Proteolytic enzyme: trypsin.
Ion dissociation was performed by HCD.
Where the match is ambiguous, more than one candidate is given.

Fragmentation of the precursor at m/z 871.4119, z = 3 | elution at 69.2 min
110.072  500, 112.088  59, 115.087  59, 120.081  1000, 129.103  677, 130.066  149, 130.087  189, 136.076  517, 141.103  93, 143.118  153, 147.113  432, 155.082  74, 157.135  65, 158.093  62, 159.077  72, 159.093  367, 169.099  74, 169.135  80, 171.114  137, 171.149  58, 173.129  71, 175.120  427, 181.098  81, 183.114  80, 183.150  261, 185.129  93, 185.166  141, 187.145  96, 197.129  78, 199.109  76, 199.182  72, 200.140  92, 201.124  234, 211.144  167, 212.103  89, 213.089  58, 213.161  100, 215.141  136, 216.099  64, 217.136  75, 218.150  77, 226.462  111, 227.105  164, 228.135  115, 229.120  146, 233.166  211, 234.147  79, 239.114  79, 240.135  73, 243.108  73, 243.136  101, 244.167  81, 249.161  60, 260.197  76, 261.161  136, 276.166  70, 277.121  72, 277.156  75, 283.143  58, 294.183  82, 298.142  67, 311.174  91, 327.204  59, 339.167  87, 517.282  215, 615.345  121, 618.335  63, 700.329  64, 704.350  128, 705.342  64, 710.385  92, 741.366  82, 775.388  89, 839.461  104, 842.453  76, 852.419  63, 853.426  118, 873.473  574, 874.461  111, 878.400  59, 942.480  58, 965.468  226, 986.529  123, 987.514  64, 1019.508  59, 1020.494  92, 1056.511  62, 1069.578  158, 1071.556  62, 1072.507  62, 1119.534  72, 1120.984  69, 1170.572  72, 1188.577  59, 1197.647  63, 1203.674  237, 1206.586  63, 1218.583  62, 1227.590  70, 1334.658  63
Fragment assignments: 120.081 is F immonium, 129.103 is y1-H2O, 147.113 is y1, 159.093 is W immonium, 965.468 is b7, 517.282 is y4, 130.087 is y1-NH3, 704.350 is b5, 1020.494 is y8, 234.147 is y2, 1119.534 is y9, 1206.586 is y10, 618.335 is y5, 1334.658 is y11, 1188.577 is y10-H2O, 112.088 is R-NH3 immonium
Suggested sequence: RWVDFFNPESQSVEW(ox)ATPWSK
Est. probability: 70%
Precursor neutral mass: 2611.214 Da